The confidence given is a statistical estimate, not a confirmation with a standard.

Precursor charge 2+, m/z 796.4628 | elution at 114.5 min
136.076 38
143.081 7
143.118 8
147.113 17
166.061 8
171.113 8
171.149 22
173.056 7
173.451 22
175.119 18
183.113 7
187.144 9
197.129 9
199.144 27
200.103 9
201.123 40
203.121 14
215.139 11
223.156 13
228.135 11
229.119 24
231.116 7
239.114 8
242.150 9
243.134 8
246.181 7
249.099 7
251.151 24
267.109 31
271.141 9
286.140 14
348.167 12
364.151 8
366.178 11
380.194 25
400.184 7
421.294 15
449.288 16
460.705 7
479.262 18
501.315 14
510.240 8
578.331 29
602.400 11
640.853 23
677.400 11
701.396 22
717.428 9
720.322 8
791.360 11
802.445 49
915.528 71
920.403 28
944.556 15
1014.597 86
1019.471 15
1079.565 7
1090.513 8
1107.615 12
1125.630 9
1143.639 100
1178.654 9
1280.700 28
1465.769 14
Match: VVLHEVLTAELAAAR
Certainty: 0.99
Mods: none | Mass error: +1.1 ppm | Share of listed intensity explained: 69% | Backbone bonds with an ion: 9 of 14 | From protein: Large ribosomal subunit protein uL4 (rplD, Q8RIF6) | Order taken from the database: A9-E10, L11-A14
Fragment matches: 143.081 int. AA, 171.149 a(2), 175.119 y(1), 187.144 int. LT-CO, 197.129 int. LT-H2O, 199.144 b(2), 201.123 int. EV-CO, 215.139 int. LT, 223.156 int. LH-CO, 229.119 int. EV, 239.114 int. HE-CO, 243.134 int. EL, 249.099 int. HE-H2O, 251.151 int. LH, 267.109 int. HE, 348.167 int. HEV-H2O, 366.178 int. HEV, 380.194 int. LHE, 421.294 a(4), 449.288 b(4), 479.262 int. VLHE, 501.315 y(5), 578.331 b(5), 640.853 y(12)++, 677.400 b(6), 701.396 y(7), 802.445 y(8), 915.528 y(9), 944.556 b(9)-H2O, 1014.597 y(10), 1125.630 y(11)-H2O, 1143.639 y(11), 1280.700 y(12)

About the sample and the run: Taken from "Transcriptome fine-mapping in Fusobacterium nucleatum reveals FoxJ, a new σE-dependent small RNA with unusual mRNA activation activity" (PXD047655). The sample derives from Fusobacterium nucleatum subsp. nucleatum ATCC 23726. Sample details: strain: ATCC 23726; material: cells; genome: NZ_CP028109.1. Proteolytic enzyme: trypsin. Acquisition details: instrument Orbitrap Fusion, fragmentation HCD.